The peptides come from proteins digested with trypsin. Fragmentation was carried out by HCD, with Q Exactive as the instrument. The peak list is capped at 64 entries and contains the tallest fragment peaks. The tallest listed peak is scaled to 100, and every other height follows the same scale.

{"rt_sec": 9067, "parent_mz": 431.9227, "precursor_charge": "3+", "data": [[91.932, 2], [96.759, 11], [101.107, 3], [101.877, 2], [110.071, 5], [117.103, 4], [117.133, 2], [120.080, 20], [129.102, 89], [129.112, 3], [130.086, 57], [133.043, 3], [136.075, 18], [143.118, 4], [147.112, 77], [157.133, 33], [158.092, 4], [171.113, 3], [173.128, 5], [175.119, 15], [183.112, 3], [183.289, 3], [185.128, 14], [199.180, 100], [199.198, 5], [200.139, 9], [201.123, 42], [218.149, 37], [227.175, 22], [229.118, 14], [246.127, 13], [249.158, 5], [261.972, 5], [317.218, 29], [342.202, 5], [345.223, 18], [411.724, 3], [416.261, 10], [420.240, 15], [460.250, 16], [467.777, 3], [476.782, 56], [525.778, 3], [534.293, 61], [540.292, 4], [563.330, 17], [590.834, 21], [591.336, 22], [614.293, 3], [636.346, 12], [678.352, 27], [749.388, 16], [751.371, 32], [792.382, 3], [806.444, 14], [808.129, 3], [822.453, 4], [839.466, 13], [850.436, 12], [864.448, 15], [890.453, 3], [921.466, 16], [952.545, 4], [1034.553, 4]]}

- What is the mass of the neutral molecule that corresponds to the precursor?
  Applying (m/z − 1.00728) × 3 yields 1292.746 Da.

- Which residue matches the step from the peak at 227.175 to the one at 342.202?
  With a residue mass of 115.027, aspartate (D) matches the gap of 115.027.

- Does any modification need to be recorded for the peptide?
  Modifications to report: none.

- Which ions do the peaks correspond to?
  147.112 = y(1) +K; 218.149 = y(2) +A; 317.218 = y(3) +V; 839.466 = y(8); 420.240 = y(8)^2+; 952.545 = y(9) +L; 476.782 = y(9)^2+; 534.293 = y(10)^2+ +D; 590.834 = y(11)^2+ +L; 227.175 = b(2) +LL; 342.202 = b(3) +D; 129.102 = y(1)-H2O; 130.086 = y(1)-NH3; 200.139 = y(2)-H2O; 201.123 = y(2)-NH3; 822.453 = y(8)-NH3; 411.724 = y(8)-NH3^2+; 467.777 = y(9)-H2O^2+; 525.778 = y(10)-NH3^2+; 199.180 = a(2); 143.118 = int(LG-CO); 171.113 = int(LG); 229.118 = int(LD); 636.346 = int(PRPDVA); 101.107 = immonium K; 129.112 = immonium R; 591.336 = y(11)^2+ 13C

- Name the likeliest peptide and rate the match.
  LLDLGPRPDVAK (confidence 99%)

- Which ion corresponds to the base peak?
  The ion a(2) gives the peak at m/z 199.180; it corresponds to the first 2 residues (LL), charge 1+, minus CO.

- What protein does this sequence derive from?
  Coatomer subunit alpha (TRIADDRAFT_24616, B3RTT6, Trichoplax adhaerens), residues 1126 to 1137.